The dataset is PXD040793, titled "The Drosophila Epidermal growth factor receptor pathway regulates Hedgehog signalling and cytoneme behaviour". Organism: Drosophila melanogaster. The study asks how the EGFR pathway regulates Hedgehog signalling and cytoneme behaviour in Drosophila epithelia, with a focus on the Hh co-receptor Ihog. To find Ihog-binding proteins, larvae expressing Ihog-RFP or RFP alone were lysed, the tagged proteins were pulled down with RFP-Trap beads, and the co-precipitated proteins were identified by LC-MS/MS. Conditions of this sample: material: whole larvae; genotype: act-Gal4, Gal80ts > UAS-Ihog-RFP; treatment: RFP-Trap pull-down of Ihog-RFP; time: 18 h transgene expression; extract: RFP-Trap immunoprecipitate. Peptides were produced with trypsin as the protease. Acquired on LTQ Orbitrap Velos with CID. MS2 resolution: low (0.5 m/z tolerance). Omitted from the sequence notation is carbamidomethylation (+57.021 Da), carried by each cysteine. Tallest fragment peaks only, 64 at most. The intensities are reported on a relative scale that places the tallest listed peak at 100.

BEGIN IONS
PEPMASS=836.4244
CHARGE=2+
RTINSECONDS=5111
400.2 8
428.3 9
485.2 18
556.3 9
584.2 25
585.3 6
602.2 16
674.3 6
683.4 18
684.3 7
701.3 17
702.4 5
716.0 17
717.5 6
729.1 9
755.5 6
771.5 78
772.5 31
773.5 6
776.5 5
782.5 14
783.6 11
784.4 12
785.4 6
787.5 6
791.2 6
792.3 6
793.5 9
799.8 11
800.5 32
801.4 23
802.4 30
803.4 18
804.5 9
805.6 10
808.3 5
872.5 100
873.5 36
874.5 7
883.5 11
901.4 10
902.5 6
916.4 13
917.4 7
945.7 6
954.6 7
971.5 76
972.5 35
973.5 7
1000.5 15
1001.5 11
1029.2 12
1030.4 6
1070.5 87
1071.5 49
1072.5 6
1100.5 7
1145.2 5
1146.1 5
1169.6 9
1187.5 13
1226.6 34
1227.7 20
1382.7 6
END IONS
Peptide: ECGVGVVVTPEQIER
ID confidence: high
Modified residues: only the fixed ones; Chemical formula: C70H118N20O25S; Calculated monoisotopic mass: 1670.8298 Da; Mass error: +2.7 ppm; Explained intensity: 68%; Source protein: Probable glutamine--tRNA ligase (GlnRS, Q9Y105); Position in protein: 112-126; Organism: Drosophila melanogaster; Precursor neutral mass: 1670.834 Da
Explained peaks: 400.2 is y3-NH3, 428.3 is b4-H2O, 485.2 is b5-H2O, 584.2 is b6-H2O, 602.2 is b6, 674.3 is y5, 683.4 is b7-H2O, 684.3 is b7-H2O iso1, 701.3 is b7, 702.4 is b7 iso1, 771.5 is y6, 772.5 is y6 iso1, 800.5 is b8, 872.5 is y7, 873.5 is y7 iso1, 883.5 is b9-H2O, 901.4 is b9, 902.5 is b9 iso1, 954.6 is y8-NH3, 971.5 is y8, 972.5 is y8 iso1, 1070.5 is y9, 1071.5 is y9 iso1, 1169.6 is y10, 1226.6 is y11, 1227.7 is y11 iso1, 1382.7 is y13